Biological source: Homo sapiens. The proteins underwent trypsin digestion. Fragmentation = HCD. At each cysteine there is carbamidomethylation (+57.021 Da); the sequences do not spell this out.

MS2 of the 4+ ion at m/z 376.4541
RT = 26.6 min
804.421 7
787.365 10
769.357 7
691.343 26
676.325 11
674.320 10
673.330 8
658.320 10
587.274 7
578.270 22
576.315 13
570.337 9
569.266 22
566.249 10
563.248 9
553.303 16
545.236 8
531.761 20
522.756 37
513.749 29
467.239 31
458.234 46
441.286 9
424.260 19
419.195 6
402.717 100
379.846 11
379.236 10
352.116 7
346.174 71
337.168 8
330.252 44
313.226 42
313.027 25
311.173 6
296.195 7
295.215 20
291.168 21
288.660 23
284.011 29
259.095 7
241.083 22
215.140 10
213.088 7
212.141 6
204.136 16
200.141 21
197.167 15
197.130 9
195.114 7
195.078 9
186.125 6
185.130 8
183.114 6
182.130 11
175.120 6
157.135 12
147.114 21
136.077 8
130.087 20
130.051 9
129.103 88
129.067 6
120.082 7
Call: KALQEEIDRESGK
Posterior probability: 99%
Mods: none; Theoretical neutral mass: 1501.7736 Da; Explained intensity: 67%; Bonds covered: 10 of 12; Protein: Lysine-rich nucleolar protein 1 (KNOP1, Q1ED39); Residues: 333-345; Residues the ladder does not order: K1-A2, R9-E10
Assignments: 147.114 -> y(1) +K, 204.136 -> y(2) +G, 291.168 -> y(3) +S, 576.315 -> y(5) +RE, 288.660 -> y(5)++, 691.343 -> y(6) +D, 346.174 -> y(6)++, 804.421 -> y(7) +I, 402.717 -> y(7)++, 467.239 -> y(8)++ +E, 531.761 -> y(9)++ +E, 200.141 -> b(2) +KA, 313.226 -> b(3) +L, 441.286 -> b(4) +Q, 129.103 -> y(1)-H2O, 130.087 -> y(1)-NH3, 186.125 -> y(2)-H2O, 673.330 -> y(6)-H2O, 674.320 -> y(6)-NH3, 337.168 -> y(6)-H2O++, 458.234 -> y(8)-H2O++, 522.756 -> y(9)-H2O++, 587.274 -> y(10)-NH3++, 182.130 -> b(2)-H2O, 183.114 -> b(2)-NH3, 295.215 -> b(3)-H2O, 424.260 -> b(4)-NH3, 212.141 -> b(4)-H2O++, 553.303 -> b(5)-NH3, 157.135 -> int(AL-CO), 185.130 -> int(AL), 241.083 -> int(EE-H2O), 259.095 -> int(EE)